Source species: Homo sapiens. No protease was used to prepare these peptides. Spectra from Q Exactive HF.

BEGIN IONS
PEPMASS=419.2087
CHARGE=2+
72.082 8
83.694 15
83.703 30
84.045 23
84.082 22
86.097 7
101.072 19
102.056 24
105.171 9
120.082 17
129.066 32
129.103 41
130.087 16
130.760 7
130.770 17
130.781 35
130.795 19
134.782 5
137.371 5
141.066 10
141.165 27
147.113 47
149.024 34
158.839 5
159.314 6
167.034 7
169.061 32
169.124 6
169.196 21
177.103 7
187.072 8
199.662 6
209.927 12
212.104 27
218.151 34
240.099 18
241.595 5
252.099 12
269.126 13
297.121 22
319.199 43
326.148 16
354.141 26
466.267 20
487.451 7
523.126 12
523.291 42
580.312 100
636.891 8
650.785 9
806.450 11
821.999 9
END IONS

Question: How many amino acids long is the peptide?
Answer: Length: 9 residues.

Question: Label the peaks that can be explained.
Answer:
y(1) +K 147.113
y(2) +A 218.151
y(3) +T 319.199
y(4) +F 466.267
y(5) +G 523.291
y(6) +G 580.312
b(2) +EG 187.072
y(1)-H2O 129.103
y(1)-NH3 130.087
b(2)-H2O 169.061
b(3)-H2O 240.099
b(4)-H2O 297.121
b(5)-H2O 354.141
a(1) 102.056
int GA-CO 101.072
int GA 129.066
imm. E-H2O 84.045
imm. K-NH3 84.082
imm. F 120.082

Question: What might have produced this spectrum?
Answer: EGAGGFTAK
Conf.: confident, 99%
Next best: none